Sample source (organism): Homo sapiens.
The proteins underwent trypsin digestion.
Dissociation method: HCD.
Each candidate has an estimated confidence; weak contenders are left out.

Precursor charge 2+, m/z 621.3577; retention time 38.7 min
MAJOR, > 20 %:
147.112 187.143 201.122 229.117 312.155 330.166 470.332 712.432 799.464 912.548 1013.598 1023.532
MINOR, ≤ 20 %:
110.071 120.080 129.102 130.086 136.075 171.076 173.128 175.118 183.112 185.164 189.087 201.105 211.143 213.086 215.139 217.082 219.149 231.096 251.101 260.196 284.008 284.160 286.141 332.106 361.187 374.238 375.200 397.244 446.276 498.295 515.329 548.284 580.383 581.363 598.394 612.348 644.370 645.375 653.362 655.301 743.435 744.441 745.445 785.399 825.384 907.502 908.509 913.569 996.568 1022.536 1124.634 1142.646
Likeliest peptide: VQ[Deamidated]TLSNQPLLK
Certainty: 99%
Monoisotopic mass: 1240.7027 Da; Mass error: -1.5 ppm; Backbone bonds with an ion: 9 of 10; Protein: Cell cycle and apoptosis regulator protein 2 (CCAR2, Q8N163); Residues the ladder does not order: P8-L9
Explained peaks:
147.112,y1
260.196,y2
470.332,y4
598.394,y5
712.432,y6
799.464,y7
912.548,y8
1013.598,y9
1142.646,y10
229.117,b2
330.166,b3
129.102,y1-H2O
130.086,y1-NH3
581.363,y5-NH3
996.568,y9-NH3
498.295,y9-H2O^2
1124.634,y10-H2O
312.155,b3-H2O
201.122,a2
612.348,p-H2O^2
187.143,int TL-CO
211.143,int PL
213.086,int Q[Deamidated]T-H2O
215.139,int TL
231.096,int Q[Deamidated]T